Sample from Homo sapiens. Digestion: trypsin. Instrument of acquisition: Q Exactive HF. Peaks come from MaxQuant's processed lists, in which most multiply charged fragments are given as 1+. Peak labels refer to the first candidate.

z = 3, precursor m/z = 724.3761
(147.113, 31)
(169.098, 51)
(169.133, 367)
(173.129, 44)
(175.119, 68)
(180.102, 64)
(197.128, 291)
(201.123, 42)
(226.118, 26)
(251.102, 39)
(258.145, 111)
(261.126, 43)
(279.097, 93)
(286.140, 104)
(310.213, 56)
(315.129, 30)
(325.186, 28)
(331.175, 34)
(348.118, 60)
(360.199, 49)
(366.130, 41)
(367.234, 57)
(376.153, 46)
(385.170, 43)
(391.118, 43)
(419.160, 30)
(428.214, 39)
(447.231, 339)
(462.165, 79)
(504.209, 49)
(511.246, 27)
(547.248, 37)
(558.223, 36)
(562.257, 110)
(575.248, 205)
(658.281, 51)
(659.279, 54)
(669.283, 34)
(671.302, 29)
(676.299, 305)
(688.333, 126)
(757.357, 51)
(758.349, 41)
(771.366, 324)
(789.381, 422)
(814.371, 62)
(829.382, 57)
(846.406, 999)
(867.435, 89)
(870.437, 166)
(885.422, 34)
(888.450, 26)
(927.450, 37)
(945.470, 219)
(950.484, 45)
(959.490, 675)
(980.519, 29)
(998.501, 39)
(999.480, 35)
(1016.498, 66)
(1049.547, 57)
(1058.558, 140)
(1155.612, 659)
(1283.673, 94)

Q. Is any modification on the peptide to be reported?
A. Yes, modified as follows: oxidation on M2.

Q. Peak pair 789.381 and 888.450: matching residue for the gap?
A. Gap 99.069: valine (V), residue mass 99.068.

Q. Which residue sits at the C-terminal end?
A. Arginine, symbol R.

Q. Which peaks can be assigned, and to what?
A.
175.119	y1 +R
360.199	y4 +GGA
447.231	y5 +S
562.257	y6 +D
676.299	y7 +N
846.406	y9 +GL
959.490	y10 +I
1058.558	y11 +V
1155.612	y12 +P
1283.673	y14 +GA
261.126	b2 +IM(+15.99)
376.153	b3 +D
504.209	b4 +Q
575.248	b5 +A
688.333	b6 +I
789.381	b7 +T
888.450	b8 +V
945.470	b9 +G
1016.498	b10 +A
659.279	y7-NH3
829.382	y9-NH3
197.128	b2-CH4SO
558.223	b5-NH3
671.302	b6-NH3
771.366	b7-H2O
870.437	b8-H2O
998.501	b10-H2O
999.480	b10-NH3
169.098	int. AP
173.129	int. TV-CO
201.123	int. TV
226.118	int. GAP
258.145	int. TVG
310.213	int. PVI
315.129	int. DQA
325.186	int. VGAP
367.234	int. PVIG
428.214	int. DQAI
462.165	int. M(+15.99)DQA

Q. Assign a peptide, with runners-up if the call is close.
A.
1. IM(+15.99)DQAITVGAPVIGLNDSGGAR (99%)

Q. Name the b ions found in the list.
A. b2, b3, b4, b5, b6, b7, b8, b9 and b10.

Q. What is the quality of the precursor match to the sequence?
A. The calculated m/z equals 724.3757; accordingly, the error equals +0.6 ppm.

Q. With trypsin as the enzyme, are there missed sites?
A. No missed sites.

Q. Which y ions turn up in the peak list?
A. y1, y4, y5, y6, y7, y9, y10, y11, y12 and y14.